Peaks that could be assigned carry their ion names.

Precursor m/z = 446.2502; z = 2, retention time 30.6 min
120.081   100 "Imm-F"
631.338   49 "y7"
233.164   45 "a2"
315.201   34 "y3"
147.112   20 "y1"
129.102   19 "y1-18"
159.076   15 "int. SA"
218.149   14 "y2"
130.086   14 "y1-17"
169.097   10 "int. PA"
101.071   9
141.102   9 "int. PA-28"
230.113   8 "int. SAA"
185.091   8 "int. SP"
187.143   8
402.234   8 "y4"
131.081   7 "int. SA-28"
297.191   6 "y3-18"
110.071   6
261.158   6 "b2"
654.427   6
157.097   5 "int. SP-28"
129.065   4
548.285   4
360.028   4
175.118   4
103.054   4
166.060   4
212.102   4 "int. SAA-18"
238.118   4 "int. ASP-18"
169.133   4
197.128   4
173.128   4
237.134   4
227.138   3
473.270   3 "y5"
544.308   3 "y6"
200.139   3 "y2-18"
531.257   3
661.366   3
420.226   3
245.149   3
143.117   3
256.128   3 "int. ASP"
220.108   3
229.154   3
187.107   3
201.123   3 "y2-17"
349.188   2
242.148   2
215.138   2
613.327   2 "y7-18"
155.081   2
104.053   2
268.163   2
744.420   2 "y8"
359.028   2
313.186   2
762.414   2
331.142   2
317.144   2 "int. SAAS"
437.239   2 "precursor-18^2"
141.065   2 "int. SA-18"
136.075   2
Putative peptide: FISAASPAK (confident)
Calculated mass: 890.4862 Da
Error: -0.4 ppm
Residues whose order the peaks leave open: none

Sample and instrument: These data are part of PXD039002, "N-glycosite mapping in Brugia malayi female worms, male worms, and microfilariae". Sample source (organism): Brugia malayi. Sample conditions: material: microfilariae; time: microfilariae; treatment: PNGase F deglycosylation in 18O water; extract: total tryptic peptides (no enrichment). The proteins underwent trypsin digestion. Mass spectrometer: Q Exactive. Fragmentation method: HCD.